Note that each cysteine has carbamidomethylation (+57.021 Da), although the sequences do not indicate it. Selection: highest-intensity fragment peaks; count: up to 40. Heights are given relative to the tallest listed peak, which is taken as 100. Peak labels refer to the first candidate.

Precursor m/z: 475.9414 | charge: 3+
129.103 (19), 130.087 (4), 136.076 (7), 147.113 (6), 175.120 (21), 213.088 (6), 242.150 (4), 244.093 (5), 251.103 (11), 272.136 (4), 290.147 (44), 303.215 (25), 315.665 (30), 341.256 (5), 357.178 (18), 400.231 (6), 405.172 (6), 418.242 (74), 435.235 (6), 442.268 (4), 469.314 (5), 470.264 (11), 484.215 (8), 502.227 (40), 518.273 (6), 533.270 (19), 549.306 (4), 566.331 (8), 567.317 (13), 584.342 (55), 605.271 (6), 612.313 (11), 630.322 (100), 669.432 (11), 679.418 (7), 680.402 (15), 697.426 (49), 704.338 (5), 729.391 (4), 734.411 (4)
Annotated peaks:
y1-H2O	129.10
y1-NH3	130.09
y1	147.11
int(PD)	213.09
int(LQ)	242.15
int(QD)	244.09
int(DR)	272.14
y2	303.22
y5 2+	315.67
b3	341.26
int(LQD)	357.18
y3-H2O	400.23
y3	418.24
b4	469.31
p-NH3 3+	470.26
int(PDDR)	484.22
y4	533.27
b5-H2O	566.33
b5-NH3	567.32
b5	584.34
y5-H2O	612.31
y5	630.32
a6	669.43
b6-H2O	679.42
b6-NH3	680.40
b6	697.43
y6	729.39
Leading candidate: KVLQDLVPDDRK
ID confidence: confident, 99%
Molecular formula: C62H108N18O20
Calculated monoisotopic mass: 1424.7987 Da
Backbone bonds with an ion: 9 of 11
Protein: Zinc finger protein 512 (ZNF512, Q96ME7)
Location: 366-377
Taxon: Homo sapiens
Neutral mass: 1424.802 Da
Order taken from the database: K1-L3

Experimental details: The biological material was derived from Homo sapiens. Digestion enzyme: trypsin. Fragmentation type: HCD.